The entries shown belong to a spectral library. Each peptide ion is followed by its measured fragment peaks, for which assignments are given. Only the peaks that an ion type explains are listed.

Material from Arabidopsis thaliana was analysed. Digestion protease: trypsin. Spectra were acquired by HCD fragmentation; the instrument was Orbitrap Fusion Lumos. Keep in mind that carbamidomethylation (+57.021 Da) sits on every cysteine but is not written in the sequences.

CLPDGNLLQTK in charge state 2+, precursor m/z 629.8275
[129.102:12] <y1-H2O>
[130.086:2] <y1-NH3>
[133.043:6] <a1>
[147.113:5] <y1>
[185.092:2] <int(PD-CO)>
[213.087:3] <int(PD)>
[246.127:100] <a2>
[248.161:4] <y2>
[270.109:2] <int(PDG)>
[274.123:14] <b2>
[358.209:3] <y3-H2O>
[359.193:6] <y3-NH3>
[376.220:5] <y3>
[384.152:3] <int(PDGN)>
[484.264:1] <y9-H2O^2>
[484.760:2] <y9-NH3^2>
[489.304:6] <y4>
[493.270:25] <y9^2>
[497.237:4] <int(PDGNL)>
[602.388:3] <y5>
[610.320:5] <int(PDGNLL)>
[621.320:1] <precursor-NH3^2>
[716.427:1] <y6>
[773.452:11] <y7>
[888.479:9] <y8>
[967.521:4] <y9-H2O>
[968.512:4] <y9-NH3>
[985.532:66] <y9>
Conf.: 0.99